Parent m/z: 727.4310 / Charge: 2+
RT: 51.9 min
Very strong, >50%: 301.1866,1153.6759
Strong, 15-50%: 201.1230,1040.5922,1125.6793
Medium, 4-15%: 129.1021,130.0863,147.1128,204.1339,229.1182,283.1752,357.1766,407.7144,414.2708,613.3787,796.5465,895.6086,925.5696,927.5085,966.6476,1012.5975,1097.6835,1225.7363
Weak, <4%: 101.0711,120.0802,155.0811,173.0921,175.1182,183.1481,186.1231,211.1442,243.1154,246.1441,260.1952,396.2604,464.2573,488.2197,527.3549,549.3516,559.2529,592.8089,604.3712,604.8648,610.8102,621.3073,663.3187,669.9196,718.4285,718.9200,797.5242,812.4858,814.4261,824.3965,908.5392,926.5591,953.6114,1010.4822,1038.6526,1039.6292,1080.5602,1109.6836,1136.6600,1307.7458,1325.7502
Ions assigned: y(3) 301.19, b(10) 1153.68, a(10) 1125.68, b(9) 1040.59, a(2) 201.12, y(2) 204.13, y(10) 1097.68, y(1) 147.11, b(3) 357.18, y(4) 414.27, y(9) 966.65, y(1)-H2O 129.10, y(11)²⁺ 613.38, b(2) 229.12, y(3)-H2O 283.18, y(8) 895.61, b(8) 927.51, b(7)²⁺ 407.71, y(11) 1225.74, a(9) 1012.60, y(1)-NH3 130.09, y(7) 796.55, y(12)²⁺ 669.92, prec-NH3²⁺ 718.92, b(7) 814.43, immonium Q 101.07, b(12) 1307.75, y(11)-NH3²⁺ 604.86, y(2)-H2O 186.12, b(5) 559.25, prec-H2O²⁺ 718.43, PG internal 155.08, LP-CO internal 183.15, b(4) 488.22, b(8)²⁺ 464.26, y(10)²⁺ 549.35, y(4)-H2O 396.26, b(10)-NH3 1136.66, y(5) 527.35, LP internal 211.14
Call: DIQMAVRLLLPGK [very high, 99%]
Modifications: none | Formula: C65H116N18O17S | Calculated mass: 1452.8487 Da | Precursor error: -0.8 ppm | Matched intensity: 89% | Stretches of unproven order: none

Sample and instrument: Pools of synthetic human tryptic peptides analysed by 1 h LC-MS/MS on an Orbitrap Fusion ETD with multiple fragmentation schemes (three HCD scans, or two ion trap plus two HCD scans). Sample details: run type: standard. Peptide fragmentation: HCD. The peptides are synthetic standards.